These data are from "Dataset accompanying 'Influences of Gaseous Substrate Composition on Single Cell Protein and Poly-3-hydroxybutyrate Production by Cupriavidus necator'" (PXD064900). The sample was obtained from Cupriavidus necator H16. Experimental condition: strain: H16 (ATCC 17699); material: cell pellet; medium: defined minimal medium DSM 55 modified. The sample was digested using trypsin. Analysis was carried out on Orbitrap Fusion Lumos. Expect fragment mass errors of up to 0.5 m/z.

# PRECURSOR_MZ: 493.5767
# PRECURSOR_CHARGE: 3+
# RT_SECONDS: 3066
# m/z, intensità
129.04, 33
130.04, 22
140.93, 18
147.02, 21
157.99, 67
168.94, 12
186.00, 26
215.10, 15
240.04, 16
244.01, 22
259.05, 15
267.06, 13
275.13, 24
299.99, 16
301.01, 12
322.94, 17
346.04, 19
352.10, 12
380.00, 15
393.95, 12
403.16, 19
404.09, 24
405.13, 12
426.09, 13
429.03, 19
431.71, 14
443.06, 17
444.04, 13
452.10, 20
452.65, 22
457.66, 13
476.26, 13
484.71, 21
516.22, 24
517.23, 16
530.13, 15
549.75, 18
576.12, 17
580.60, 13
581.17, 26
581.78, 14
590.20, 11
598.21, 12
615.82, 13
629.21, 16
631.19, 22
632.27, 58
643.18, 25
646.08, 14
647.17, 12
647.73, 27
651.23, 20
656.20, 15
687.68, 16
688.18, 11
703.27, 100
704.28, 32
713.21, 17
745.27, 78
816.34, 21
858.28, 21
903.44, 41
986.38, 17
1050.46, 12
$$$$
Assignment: NADQM[+15.9949]SLADIEKK
Reliability: 99%
Mods: oxidation on M5
Theoretical neutral mass: 1477.7083 Da
Share of listed intensity explained: 44%
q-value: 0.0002
Organism: Cupriavidus necator
Observed mass: 1477.708 Da
Order not fixed by the main ion series: N1-A2
Peak identities:
mz,ion
129.04,y1-H2O
147.02,y1
157.99,a2
168.94,b2-NH3
186.00,b2
259.05,y4²⁺
275.13,y2
352.10,y6²⁺
404.09,y3
429.03,b4
452.65,y8²⁺
517.23,y4
576.12,b5
590.20,y10²⁺
632.27,y5
647.73,y11²⁺
703.27,y6
704.28,y6+i
816.34,y7
903.44,y8
1050.46,y9